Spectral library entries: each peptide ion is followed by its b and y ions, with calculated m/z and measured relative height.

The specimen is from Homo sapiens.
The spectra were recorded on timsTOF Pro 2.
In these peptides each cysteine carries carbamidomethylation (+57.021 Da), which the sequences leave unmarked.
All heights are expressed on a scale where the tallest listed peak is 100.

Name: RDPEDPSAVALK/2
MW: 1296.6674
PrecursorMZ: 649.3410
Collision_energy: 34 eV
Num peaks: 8
260.197 59 y2
272.135 39 b2
613.258 65 b5
685.424 58 y7
868.380 48 b8
967.448 31 b9
1038.485 100 b10
1151.569 38 b11

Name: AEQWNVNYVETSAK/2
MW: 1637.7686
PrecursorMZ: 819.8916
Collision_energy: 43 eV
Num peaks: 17
218.150 8 y2
305.182 41 y3
329.146 54 b3
406.230 73 y4
515.225 32 b4
535.272 64 y5
629.268 42 b5
634.341 36 y6
728.336 19 b6
797.404 36 y7
842.379 17 b7
911.447 100 y8
1005.442 10 b8
1010.515 66 y9
1124.558 48 y10
1310.638 18 y11
1438.696 6 y12

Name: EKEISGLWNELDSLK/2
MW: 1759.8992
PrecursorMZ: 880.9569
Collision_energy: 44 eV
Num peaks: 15
347.229 34 y3
387.187 64 b3
462.256 90 y4
500.271 100 b4
575.340 96 y5
587.304 41 b5
704.383 36 y6
757.409 34 b7
818.425 30 y7
1004.505 32 y8
1057.531 66 b9
1117.589 33 y9
1174.610 84 y10
1261.642 51 y11
1503.769 17 y13

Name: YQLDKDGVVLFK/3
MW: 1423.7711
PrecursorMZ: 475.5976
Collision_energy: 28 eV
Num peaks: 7
294.181 29 y2
407.265 54 y3
506.334 46 y4
567.332 100 y10²⁺
777.451 48 y7
919.452 22 b8
1020.572 32 y9

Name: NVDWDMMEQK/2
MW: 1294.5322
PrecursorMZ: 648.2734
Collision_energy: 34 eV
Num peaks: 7
214.119 66 b2
404.214 59 y3
666.295 59 y5
781.322 62 y6
967.401 29 y7
1082.428 100 y8
1181.497 34 y9

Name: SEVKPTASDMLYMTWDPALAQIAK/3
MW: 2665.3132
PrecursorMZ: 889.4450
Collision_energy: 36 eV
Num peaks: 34
217.082 21 b2
218.150 31 y2
316.150 36 b3
406.255 21 y8²⁺
459.293 29 y4
463.769 33 y9²⁺
523.745 19 b10²⁺
530.330 25 y5
556.809 28 y10²⁺
580.287 33 b11²⁺
607.332 31 y11²⁺
642.346 15 b6
643.414 38 y6
661.818 29 b12²⁺
672.853 31 y12²⁺
713.383 14 b7
714.451 20 y7
727.339 35 b13²⁺
754.384 23 y13²⁺
777.863 43 b14²⁺
810.926 23 y14²⁺
811.504 100 y8
915.442 27 b9
926.531 51 y9
928.416 25 b16²⁺
1046.482 15 b10
1104.521 29 b20²⁺
1112.610 8 y10
1159.566 19 b11
1213.658 18 y11
1225.627 36 y22²⁺
1322.630 14 b12
1453.670 4 b13
1554.718 16 b14

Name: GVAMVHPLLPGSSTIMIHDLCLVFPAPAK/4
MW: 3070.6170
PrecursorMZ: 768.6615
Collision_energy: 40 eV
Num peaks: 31
218.150 13 y2
315.203 39 y3
386.240 48 y4
458.243 20 b5
483.293 100 y5
501.776 20 y9²⁺
580.318 8 b12²⁺
595.302 34 b6
630.361 90 y6
684.361 82 y12²⁺
692.355 12 b7
729.429 9 y7
730.900 3 b15²⁺
740.903 21 y13²⁺
805.439 23 b8
806.423 17 y14²⁺
842.513 13 y8
862.965 15 y15²⁺
918.523 65 b9
1000.521 19 y18²⁺
1002.544 10 y9
1029.031 26 y19²⁺
1072.597 19 b11
1077.558 42 y20²⁺
1115.563 10 b21²⁺
1115.628 26 y10
1172.105 16 b22²⁺
1221.639 25 b23²⁺
1230.655 2 y11
1367.714 28 y12
1480.798 15 y13

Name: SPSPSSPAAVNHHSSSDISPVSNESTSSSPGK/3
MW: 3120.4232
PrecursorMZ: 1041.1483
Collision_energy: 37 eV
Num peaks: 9
456.209 80 b5
543.241 42 b6
750.363 24 y8
995.479 80 b11
1064.998 68 b22²⁺
1122.020 70 b23²⁺
1179.549 63 y12
1290.102 32 y26²⁺
1425.660 100 y29²⁺

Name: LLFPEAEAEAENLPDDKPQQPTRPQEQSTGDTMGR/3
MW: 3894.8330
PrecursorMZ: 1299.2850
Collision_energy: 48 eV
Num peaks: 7
464.229 83 y4
471.297 86 b4
541.233 89 y10²⁺
952.415 43 y9
1071.521 62 y19²⁺
1071.536 65 b10
1235.075 100 y22²⁺